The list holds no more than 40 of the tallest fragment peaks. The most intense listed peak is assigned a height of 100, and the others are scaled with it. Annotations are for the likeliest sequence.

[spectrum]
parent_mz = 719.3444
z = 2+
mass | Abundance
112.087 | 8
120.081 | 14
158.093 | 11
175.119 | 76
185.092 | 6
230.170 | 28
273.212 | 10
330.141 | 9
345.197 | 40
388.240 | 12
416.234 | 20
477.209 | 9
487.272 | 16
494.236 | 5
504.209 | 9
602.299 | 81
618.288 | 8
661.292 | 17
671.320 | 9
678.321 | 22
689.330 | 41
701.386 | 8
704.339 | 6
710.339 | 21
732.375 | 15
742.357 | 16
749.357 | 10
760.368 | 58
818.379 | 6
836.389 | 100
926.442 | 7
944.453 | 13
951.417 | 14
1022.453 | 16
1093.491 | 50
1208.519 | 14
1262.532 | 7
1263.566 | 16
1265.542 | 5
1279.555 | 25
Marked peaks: 175.119 [y1], 494.236 [y4], 678.321 [y6], 749.357 [y7], 836.389 [y8], 951.417 [y9], 1022.453 [y10], 1093.491 [y11], 345.197 [b1], 416.234 [b2], 487.272 [b3], 602.299 [b4], 689.330 [b5], 760.368 [b6], 944.453 [b8], 1263.566 [b11], 158.093 [y1-NH3], 330.141 [y3-NH3], 477.209 [y4-NH3], 661.292 [y6-NH3], 818.379 [y8-H2O], 671.320 [b5-H2O], 742.357 [b6-H2O], 926.442 [b8-H2O], 388.240 [a2], 732.375 [a6], 710.339 [parent-H2O²⁺], 185.092 [PS internal], 504.209 [PSFGD internal], 112.087 [R-NH3 immonium], 120.081 [F immonium], 230.170 [intact tag]
Candidate: [+229.1629]-DAADSAPSFGDR
Assignment confidence: very strong
PTMs: a TMT 6/10/11-plex tag on the N-terminus | Molecular formula: C57[13C]4H93N16[15N]O23 | Calculated monoisotopic mass: 1436.6735 Da | Bonds covered: 8 of 11 | Neutral mass: 1436.674 Da | Order not fixed by the main ion series: P7-S8, F9-D11

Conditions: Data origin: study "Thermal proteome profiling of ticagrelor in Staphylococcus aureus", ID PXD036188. The sample was prepared from Staphylococcus aureus. The sample: tmt mix: ticagrelor doses and temperatures (2D thermal proteome profiling). Proteolysis was carried out with trypsin. Measured on Q Exactive.